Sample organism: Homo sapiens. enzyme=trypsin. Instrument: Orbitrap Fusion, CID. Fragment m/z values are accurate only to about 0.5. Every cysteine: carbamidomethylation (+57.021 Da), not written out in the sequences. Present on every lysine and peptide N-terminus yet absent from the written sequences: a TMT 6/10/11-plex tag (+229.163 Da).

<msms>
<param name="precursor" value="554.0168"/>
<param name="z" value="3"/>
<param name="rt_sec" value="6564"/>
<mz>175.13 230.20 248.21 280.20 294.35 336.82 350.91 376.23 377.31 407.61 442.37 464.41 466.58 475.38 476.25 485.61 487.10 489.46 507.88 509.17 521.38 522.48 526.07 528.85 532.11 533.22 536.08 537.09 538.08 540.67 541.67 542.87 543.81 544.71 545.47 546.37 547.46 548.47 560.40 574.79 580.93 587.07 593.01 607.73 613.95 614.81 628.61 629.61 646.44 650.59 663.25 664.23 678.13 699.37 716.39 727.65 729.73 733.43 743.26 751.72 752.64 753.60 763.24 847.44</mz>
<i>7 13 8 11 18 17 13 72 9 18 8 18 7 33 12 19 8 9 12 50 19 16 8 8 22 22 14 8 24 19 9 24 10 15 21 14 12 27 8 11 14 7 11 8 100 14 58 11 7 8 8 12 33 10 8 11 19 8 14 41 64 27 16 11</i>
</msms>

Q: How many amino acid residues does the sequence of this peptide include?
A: Length: 10 residues.

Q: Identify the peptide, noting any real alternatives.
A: KILNSIQVMR
Confidence in the match: 0.99

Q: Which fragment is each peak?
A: y(1) 175.13, y(4) 533.22, y(5) 646.44, y(6) 733.43, y(7) 847.44, b(1)^2+ 294.35, b(2)^2+ 350.91, b(4)^2+ 464.41, b(5)^2+ 507.88, b(7)^2+ 628.61, b(8)^2+ 678.13, y(6)-NH3 716.39